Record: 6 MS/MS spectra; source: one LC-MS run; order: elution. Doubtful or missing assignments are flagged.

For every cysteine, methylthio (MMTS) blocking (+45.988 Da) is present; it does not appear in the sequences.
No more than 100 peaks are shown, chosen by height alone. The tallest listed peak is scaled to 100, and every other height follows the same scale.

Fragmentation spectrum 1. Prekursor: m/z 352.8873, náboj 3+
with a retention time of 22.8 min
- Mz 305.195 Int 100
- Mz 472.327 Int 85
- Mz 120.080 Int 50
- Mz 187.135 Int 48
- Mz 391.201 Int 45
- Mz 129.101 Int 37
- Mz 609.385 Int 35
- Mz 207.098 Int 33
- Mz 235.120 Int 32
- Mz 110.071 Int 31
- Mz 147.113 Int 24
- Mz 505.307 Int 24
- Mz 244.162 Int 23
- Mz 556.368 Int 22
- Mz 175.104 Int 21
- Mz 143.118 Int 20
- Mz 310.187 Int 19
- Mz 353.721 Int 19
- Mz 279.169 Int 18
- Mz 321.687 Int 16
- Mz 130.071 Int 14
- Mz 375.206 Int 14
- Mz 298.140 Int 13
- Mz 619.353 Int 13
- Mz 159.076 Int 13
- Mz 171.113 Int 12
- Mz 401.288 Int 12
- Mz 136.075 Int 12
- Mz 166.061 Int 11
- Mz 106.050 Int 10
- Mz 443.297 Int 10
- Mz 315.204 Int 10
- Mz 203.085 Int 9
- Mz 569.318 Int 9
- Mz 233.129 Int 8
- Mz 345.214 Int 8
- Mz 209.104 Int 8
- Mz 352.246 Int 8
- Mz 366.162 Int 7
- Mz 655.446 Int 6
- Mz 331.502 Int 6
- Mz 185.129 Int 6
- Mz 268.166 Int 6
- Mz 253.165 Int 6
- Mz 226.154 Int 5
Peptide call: TIDAVIKAPK at M+1, 85%
Molecular formula: C48H86N12O14; Explained intensity: 12%; Bonds covered: 5 of 9
Annotation: 129.101 is y1-H2O | 147.113 is y1 | 226.154 is y2-H2O | 244.162 is y2 | 315.204 is y3 | 443.297 is y4 | 655.446 is y6

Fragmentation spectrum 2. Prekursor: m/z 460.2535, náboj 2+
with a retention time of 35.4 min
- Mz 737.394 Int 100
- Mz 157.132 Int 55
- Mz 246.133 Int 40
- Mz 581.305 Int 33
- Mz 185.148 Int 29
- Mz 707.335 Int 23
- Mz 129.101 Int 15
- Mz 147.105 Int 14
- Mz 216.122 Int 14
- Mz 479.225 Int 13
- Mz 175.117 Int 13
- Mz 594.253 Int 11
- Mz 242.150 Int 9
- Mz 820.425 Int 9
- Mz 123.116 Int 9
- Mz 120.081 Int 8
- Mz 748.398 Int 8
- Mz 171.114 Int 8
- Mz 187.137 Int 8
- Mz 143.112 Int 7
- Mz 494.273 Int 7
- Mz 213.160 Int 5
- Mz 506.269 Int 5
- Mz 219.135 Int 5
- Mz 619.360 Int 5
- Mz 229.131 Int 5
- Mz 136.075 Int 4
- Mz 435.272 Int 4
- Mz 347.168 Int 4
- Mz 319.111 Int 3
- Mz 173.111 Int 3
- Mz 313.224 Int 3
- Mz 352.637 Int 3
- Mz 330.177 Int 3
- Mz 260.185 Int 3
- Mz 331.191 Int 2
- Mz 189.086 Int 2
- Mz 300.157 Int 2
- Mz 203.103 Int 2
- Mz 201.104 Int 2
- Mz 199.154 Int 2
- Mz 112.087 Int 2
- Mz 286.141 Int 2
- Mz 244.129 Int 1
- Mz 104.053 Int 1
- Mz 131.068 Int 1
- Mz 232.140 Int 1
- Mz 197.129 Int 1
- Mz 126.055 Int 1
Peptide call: VAEISPFR at M+1, 40%
Annotation: 112.087 is immonium R-NH3 | 120.081 is immonium F | 171.114 is b2 | 175.117 is y1 | 300.157 is b3 | 506.269 is y4 | 619.360 is y5 | 748.398 is y6

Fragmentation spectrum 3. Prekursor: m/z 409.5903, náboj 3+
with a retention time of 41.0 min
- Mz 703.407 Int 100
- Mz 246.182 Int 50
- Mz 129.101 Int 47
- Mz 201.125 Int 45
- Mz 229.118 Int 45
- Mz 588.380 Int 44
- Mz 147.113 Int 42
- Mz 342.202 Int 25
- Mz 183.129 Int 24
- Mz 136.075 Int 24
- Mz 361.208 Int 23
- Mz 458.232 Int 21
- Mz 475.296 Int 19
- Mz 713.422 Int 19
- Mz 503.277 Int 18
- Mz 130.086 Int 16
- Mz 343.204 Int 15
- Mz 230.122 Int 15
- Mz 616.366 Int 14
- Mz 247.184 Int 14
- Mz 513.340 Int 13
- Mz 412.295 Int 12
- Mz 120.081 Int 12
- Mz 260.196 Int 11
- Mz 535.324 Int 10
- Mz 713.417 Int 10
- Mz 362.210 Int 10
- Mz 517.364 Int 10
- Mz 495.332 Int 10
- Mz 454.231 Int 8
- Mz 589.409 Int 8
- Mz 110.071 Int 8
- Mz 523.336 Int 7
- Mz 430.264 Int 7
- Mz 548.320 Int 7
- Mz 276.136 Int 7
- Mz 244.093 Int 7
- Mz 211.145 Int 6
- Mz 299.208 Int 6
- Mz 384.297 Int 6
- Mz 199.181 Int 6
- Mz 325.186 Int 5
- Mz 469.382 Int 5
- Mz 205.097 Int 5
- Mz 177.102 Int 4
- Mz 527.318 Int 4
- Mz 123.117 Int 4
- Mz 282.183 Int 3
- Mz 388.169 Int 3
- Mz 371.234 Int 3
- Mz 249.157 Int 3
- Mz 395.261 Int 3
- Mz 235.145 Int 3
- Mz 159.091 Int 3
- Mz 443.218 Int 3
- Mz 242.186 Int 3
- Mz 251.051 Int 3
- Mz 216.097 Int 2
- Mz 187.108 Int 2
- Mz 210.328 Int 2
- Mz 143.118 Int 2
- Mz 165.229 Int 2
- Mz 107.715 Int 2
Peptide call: KLGLTPLNELK at M+1, 99%
Molecular formula: C56H100N14O16; Explained intensity: 26%; Bonds covered: 8 of 10
Annotation: 129.101 is y1-H2O | 130.086 is y1-NH3 | 147.113 is y1 | 242.186 is b2 | 260.196 is y2 | 282.183 is b3-NH3 | 299.208 is b3 | 325.186 is int(PLN) | 384.297 is a4 | 395.261 is b4-NH3 | 412.295 is b4 | 454.231 is int(PLNE) | 495.332 is b5-H2O | 503.277 is y4 | 513.340 is b5 | 616.366 is y5 | 713.417 is y6

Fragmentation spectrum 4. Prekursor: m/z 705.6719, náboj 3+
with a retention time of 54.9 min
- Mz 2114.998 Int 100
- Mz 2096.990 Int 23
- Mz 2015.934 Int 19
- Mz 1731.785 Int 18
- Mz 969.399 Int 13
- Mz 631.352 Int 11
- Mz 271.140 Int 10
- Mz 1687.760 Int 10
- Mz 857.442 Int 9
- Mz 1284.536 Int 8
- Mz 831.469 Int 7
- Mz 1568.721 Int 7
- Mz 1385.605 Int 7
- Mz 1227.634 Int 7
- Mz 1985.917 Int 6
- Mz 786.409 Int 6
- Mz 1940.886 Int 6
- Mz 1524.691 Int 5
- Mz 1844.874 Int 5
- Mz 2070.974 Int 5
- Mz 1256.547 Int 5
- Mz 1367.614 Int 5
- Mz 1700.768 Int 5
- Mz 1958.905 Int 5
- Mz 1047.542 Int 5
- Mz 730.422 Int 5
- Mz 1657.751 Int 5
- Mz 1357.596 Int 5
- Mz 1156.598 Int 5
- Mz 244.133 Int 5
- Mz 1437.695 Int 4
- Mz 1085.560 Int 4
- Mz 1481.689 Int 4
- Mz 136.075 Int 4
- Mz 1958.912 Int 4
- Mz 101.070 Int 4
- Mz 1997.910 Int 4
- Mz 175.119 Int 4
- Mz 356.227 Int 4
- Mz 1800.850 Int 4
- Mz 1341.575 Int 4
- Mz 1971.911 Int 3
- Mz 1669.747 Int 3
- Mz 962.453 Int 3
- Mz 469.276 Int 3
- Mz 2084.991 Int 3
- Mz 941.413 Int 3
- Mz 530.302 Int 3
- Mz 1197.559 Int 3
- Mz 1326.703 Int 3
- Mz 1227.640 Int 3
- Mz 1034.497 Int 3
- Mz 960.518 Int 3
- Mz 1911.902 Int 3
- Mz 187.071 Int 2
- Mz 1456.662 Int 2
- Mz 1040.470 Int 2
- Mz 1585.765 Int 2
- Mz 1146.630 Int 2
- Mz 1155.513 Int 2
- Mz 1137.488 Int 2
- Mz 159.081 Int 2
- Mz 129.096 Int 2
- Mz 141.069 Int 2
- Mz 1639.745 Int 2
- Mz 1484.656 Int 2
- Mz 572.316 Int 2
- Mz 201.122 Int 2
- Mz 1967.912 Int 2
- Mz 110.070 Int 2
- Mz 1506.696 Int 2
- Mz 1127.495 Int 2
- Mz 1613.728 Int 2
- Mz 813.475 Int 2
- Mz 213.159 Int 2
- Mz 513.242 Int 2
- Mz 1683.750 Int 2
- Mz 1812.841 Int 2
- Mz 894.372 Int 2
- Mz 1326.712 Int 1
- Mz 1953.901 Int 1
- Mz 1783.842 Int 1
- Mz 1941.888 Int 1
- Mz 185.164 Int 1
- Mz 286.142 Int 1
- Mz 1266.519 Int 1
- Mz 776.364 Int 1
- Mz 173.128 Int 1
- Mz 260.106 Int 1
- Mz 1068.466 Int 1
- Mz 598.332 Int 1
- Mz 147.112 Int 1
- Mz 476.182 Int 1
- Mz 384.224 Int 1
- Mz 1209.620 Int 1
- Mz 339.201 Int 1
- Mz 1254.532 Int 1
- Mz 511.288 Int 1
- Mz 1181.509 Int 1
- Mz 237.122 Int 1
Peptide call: VGNIYSPAEVSETVTNIQR + a calcium ion in place of two protons (+37.947 Da) (site open), 90%
Annotation: 101.070 is immonium Q | 136.075 is immonium Y | 175.119 is y1 | 271.140 is b3 | 356.227 is a4 | 384.224 is b4 | 530.302 is y4 | 631.352 is y5 | 730.422 is y6 | 831.469 is y7 | 960.518 is y8 | 969.399 is b9 | 1040.470 is a10 | 1047.542 is y9 | 1068.466 is b10 | 1137.488 is b11-H2O | 1256.547 is a12 | 1284.536 is b12 | 1367.614 is y12-NH3 | 1456.662 is a14 | 1481.689 is y13 | 1484.656 is b14 | 1568.721 is y14 | 1731.785 is y15 | 1812.841 is b17 | 1844.874 is y16 | 1940.886 is b18 | 1941.888 is b18 13C | 1958.912 is y17 | 1997.910 is y18-H2O | 2015.934 is y18 | 2114.998 is parent

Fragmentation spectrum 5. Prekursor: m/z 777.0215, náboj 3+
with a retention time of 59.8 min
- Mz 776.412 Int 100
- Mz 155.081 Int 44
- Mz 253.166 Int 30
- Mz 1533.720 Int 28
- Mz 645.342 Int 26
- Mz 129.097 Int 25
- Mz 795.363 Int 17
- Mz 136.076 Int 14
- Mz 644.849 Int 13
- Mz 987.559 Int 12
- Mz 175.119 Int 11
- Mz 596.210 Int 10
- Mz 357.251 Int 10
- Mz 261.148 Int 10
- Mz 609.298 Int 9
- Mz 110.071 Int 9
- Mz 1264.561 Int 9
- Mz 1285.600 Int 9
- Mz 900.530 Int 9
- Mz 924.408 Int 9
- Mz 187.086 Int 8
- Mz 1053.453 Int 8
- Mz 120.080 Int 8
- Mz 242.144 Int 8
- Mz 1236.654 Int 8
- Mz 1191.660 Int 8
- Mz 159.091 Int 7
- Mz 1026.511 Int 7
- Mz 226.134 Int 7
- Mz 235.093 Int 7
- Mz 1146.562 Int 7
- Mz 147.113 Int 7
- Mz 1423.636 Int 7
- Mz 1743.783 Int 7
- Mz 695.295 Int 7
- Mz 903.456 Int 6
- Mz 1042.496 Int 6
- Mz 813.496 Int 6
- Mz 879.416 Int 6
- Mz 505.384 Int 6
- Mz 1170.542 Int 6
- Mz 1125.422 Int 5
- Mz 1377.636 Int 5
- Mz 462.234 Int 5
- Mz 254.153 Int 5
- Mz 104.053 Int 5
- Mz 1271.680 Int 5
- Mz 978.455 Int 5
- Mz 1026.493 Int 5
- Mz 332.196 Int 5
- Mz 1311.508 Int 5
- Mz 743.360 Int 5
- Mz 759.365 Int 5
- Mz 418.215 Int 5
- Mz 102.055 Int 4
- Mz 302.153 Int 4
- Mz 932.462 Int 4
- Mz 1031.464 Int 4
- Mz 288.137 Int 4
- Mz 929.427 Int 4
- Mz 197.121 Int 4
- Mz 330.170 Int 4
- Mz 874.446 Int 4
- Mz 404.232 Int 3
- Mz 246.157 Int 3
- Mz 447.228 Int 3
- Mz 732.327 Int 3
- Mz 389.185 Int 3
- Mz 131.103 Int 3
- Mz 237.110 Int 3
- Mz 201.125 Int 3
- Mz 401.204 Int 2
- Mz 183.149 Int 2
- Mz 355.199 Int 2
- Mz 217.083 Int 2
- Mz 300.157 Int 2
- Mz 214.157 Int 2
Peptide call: GPVTDLAYSHDGAYLAVCDANK at M+3, 90%
Molecular formula: C100H152N26O34S2; Explained intensity: 19%; Bonds covered: 12 of 21
Annotation: 110.071 is immonium H | 136.076 is immonium Y | 147.113 is y1 | 155.081 is b2 | 254.153 is b3 | 332.196 is y3 | 355.199 is b4 | 447.228 is y4 | 596.210 is y5 | 695.295 is y6 | 879.416 is y8 | 1042.496 is y9 | 1170.542 is y11 | 1743.783 is y16

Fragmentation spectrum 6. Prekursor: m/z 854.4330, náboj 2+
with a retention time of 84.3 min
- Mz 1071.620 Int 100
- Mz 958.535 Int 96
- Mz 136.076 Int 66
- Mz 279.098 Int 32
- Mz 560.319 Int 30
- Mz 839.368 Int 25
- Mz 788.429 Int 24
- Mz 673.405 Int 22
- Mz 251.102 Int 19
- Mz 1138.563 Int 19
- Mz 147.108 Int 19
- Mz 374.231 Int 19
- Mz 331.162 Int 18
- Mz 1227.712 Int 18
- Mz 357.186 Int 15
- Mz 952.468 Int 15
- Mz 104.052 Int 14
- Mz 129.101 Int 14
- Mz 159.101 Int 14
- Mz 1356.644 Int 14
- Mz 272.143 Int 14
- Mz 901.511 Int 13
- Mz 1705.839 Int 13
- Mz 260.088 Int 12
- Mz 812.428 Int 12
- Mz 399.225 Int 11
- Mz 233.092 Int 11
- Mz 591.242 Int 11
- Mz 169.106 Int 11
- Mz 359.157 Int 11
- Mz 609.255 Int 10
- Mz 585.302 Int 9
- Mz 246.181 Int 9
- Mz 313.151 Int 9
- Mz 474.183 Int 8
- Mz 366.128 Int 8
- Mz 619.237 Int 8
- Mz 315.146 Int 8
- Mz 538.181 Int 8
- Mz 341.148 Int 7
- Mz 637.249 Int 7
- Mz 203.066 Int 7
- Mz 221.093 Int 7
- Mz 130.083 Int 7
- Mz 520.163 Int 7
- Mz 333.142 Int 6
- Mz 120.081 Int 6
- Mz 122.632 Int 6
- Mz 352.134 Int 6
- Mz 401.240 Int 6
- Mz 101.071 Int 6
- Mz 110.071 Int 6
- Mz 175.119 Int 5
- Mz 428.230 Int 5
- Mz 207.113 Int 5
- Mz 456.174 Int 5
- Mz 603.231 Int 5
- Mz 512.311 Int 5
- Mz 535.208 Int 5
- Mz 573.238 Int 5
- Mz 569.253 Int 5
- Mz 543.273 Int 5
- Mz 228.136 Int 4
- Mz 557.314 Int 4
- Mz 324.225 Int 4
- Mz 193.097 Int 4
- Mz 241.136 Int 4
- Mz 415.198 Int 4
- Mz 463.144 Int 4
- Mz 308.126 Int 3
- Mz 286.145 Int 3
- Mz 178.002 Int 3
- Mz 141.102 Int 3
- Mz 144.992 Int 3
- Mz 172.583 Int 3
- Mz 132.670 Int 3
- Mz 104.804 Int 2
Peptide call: YDSN[Deamidated]GVLGLDLWQVK, 90%
Molecular formula: C78H118N18O25; Explained intensity: 58%; Bonds covered: 11 of 14
Annotation: 101.071 is immonium Q | 129.101 is y1-H2O | 136.076 is immonium Y | 203.066 is int(DS) | 228.136 is int(QV) | 246.181 is y2 | 251.102 is a2 | 260.088 is int(SN[Deamidated]G) | 279.098 is b2 | 315.146 is int(WQ) | 359.157 is int(SN[Deamidated]GV) | 366.128 is b3 | 399.225 is int(LGLD) | 415.198 is int(DLW) | 428.230 is int(LWQ) | 463.144 is b4-H2O | 520.163 is b5-H2O | 538.181 is b5 | 560.319 is y4 | 609.255 is a6 | 619.237 is b6-H2O | 637.249 is b6 | 673.405 is y5 | 788.429 is y6 | 901.511 is y7 | 958.535 is y8 | 1071.620 is y9 | 1227.712 is y11

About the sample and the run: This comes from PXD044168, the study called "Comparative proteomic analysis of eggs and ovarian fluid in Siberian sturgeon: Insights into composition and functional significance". Sample species: Acipenser baerii. The sample was digested using trypsin. Spectra from Orbitrap Exploris 480.